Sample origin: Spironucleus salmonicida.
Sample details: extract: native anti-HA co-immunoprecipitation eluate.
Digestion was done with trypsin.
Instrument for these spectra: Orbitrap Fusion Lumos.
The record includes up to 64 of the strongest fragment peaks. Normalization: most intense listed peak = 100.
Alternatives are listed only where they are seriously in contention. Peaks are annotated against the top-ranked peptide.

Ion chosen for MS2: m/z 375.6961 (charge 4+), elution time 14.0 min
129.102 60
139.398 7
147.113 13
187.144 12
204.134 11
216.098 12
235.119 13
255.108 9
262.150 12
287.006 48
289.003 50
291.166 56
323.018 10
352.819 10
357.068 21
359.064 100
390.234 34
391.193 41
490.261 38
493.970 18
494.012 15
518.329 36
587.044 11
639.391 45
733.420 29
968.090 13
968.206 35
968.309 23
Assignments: [(129.102, "y1-H2O"), (147.113, "y1"), (204.134, "y2"), (255.108, "b3-CH4SO"), (291.166, "y3"), (390.234, "y4"), (518.329, "y5"), (733.420, "y7")]
ID: M(ox)GNPHTISQKVSGK - 90%
Molecular formula: C62H106N20O21S; Precursor mass error: -0.6 ppm; Intensity explained: 32%; Protein: Small ribosomal subunit protein uS5 (SS50377_16157, V6LHQ5); Location: 136-149; Taxon: Spironucleus salmonicida; Precursor neutral mass: 1498.755 Da; Order taken from the database: M1-I7, S8-Q9